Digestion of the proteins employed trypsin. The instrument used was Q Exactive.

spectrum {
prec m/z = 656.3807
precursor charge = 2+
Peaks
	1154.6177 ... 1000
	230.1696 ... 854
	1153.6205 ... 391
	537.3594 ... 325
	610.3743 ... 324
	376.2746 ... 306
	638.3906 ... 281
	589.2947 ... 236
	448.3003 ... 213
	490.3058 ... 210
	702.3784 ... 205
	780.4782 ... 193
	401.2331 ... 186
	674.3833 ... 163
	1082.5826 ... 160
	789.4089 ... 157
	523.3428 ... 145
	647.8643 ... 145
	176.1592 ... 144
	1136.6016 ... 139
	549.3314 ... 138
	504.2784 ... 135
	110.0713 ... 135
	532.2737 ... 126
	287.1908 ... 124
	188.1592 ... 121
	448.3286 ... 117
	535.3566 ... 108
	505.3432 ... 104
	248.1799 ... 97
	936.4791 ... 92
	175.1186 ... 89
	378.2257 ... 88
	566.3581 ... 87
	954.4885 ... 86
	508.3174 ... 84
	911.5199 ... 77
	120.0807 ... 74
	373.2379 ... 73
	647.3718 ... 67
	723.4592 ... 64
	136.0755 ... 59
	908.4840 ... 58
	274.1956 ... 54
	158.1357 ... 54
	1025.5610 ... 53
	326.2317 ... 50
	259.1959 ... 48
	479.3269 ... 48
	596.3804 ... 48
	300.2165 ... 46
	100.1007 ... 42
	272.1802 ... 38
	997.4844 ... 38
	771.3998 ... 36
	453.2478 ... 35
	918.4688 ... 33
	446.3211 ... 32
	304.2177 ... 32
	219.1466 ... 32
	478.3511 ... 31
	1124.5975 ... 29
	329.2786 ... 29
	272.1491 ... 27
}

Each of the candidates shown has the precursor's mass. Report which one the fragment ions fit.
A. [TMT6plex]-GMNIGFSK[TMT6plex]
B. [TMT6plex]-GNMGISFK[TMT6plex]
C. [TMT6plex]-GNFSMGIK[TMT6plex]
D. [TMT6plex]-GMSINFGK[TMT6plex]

B

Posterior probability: 0.99
Explained peaks: 376.2746 -> y1 +K[TMT6plex], 523.3428 -> y2 +F, 610.3743 -> y3 +S, 723.4592 -> y4 +I, 780.4782 -> y5 +G, 911.5199 -> y6 +M, 1025.5610 -> y7 +N, 287.1908 -> b1 +[TMT6plex]-G, 401.2331 -> b2 +N, 532.2737 -> b3 +M, 589.2947 -> b4 +G, 702.3784 -> b5 +I, 789.4089 -> b6 +S, 936.4791 -> b7 +F, 771.3998 -> b6-18, 918.4688 -> b7-18, 259.1959 -> a1, 373.2379 -> a2, 504.2784 -> a3, 674.3833 -> a5, 908.4840 -> a7, 647.3718 -> precursor-18^2+, 647.8643 -> precursor-17^2+, 120.0807 -> imm(F), 230.1696 -> intact tag